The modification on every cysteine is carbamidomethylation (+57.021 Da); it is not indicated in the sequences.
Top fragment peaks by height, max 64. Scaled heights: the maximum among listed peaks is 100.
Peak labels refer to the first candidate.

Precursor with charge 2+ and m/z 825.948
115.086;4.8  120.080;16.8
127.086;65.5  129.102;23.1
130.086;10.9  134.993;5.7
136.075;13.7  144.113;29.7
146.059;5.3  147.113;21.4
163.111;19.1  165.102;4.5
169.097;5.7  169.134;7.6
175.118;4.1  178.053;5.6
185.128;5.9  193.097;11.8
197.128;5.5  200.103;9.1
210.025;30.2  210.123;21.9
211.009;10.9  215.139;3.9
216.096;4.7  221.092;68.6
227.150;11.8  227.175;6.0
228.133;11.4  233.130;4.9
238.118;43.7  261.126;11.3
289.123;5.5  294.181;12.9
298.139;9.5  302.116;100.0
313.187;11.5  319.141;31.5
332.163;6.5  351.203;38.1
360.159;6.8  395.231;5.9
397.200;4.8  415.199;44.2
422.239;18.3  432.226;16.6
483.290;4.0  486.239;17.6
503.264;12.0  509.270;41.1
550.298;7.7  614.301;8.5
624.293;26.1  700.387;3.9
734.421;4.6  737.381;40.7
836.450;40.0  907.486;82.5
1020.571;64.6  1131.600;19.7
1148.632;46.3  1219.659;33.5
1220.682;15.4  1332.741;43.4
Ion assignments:
mz,ion
120.080,F immonium
129.102,y1-18
130.086,y1-17
144.113,a1
147.113,y1
185.128,int. LA
200.103,int. AQ
216.096,int. SAG
233.130,int. M[+15.9949]L-28
261.126,int. M[+15.9949]L
294.181,y2
302.116,b2-17
313.187,int. LAQ
319.141,b2
332.163,int. M[+15.9949]LA
351.203,y3
415.199,b3-17
422.239,y4
432.226,b3
486.239,b4-17
503.264,b4
509.270,y5
614.301,b5-17
624.293,y6
737.381,y7
836.450,y8
907.486,y9
1020.571,y10
1131.600,y11-17
1148.632,y11
1219.659,y12
1332.741,y13
Likeliest peptide: K[+43.0058]M[+15.9949]LAQLAVLDSAGFK
Est. probability: 0.90
Not ruled out: none close
Explained intensity: 67%
Cleavages seen: 13 of 14
Protein: Large ribosomal subunit protein bL20 (rplT, Q31NR2)
Location: 93-107
Organism: Synechococcus elongatus
Measured neutral mass: 1649.881 Da

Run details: The origin of the sample is Synechococcus elongatus PCC 7942 = FACHB-805. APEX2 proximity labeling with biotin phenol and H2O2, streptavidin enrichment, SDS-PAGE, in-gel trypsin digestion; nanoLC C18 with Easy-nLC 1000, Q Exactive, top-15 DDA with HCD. Digestion was done with trypsin. The measurements were made on Q Exactive. The software merged each recognised isotope cluster into one peak at charge 1.